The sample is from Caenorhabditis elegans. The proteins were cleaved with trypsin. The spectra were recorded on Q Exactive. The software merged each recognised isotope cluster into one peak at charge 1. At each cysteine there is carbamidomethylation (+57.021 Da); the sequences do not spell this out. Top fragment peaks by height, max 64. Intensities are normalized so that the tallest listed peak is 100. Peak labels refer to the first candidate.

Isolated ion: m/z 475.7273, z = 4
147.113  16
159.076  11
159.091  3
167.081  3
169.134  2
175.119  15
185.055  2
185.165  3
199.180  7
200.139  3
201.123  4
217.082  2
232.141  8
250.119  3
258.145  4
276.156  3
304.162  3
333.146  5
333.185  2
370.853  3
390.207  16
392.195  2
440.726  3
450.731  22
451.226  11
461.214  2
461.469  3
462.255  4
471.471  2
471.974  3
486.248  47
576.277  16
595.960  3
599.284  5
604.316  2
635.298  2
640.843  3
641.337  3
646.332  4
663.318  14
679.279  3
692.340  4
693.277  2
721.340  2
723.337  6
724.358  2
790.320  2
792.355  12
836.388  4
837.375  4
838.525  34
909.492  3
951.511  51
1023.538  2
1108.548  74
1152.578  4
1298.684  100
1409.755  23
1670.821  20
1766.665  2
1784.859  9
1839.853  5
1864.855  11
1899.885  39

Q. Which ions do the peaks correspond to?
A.
y(1): 175.119
y(2): 304.162
y(7)++: 450.731
y(8)++: 486.248
y(9): 1108.548
y(10)++: 604.316
y(13): 1670.821
y(14): 1784.859
b(5): 693.277
parent-NH3++++: 471.471
parent: 1899.885
internal HAPR: 462.255

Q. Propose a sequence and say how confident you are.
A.
- DNCRFVHAPRDEVER, probability 0.99

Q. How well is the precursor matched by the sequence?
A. Computed m/z 475.7274, giving -0.3 ppm error.

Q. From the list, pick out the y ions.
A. y1, y2, y7, y8, y9, y10, y13 and y14.